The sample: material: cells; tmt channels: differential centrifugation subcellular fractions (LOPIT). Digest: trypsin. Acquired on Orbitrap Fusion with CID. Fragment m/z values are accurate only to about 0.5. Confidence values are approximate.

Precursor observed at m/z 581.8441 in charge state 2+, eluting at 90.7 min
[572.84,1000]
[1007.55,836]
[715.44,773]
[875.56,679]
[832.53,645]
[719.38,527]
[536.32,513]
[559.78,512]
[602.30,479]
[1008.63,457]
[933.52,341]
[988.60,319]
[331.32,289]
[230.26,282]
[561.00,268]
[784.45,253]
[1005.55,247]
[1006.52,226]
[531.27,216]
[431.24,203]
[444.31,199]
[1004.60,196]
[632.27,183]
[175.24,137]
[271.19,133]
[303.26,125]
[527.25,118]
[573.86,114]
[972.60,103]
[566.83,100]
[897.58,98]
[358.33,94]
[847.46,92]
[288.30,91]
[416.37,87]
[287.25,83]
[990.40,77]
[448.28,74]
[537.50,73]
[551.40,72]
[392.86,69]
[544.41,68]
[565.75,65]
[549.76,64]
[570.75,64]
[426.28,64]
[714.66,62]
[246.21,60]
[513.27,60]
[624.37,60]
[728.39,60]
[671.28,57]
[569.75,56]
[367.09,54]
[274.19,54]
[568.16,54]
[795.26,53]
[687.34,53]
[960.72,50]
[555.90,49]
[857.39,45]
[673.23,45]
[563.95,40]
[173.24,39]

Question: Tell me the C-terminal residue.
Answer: It is arginine (R).

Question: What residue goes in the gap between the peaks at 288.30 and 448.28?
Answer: The gap is 159.98, which matches cysteine (C) with carbamidomethylation, residue mass 160.03.

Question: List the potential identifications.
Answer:
  [TMT6plex]-TLSALC[Carbamidomethyl]LR (confidence 99%)

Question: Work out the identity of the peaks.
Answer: 175.24 is y1 | 271.19 is y2-NH3 | 288.30 is y2 | 303.26 is a1 | 331.32 is b1 | 416.37 is a2 | 426.28 is b2-H2O | 431.24 is y3-NH3 | 444.31 is b2 | 448.28 is y3 | 513.27 is b3-H2O | 531.27 is b3 | 544.41 is y4-NH3 | 572.84 is precursor-H2O^2+ | 602.30 is b4 | 632.27 is y5 | 715.44 is b5 | 719.38 is y6 | 832.53 is y7 | 847.46 is a6 | 857.39 is b6-H2O | 875.56 is b6 | 988.60 is b7

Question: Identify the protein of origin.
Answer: Hydrolase (PAPYR_5102, A0ABQ8UNH1), residues 228 to 235.

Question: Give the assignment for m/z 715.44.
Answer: Assignment for m/z 715.44: b5, i.e. the first 5 residues (TLSAL), charge 1+.

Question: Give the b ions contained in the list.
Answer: b1, b2, b3, b4, b5, b6 and b7.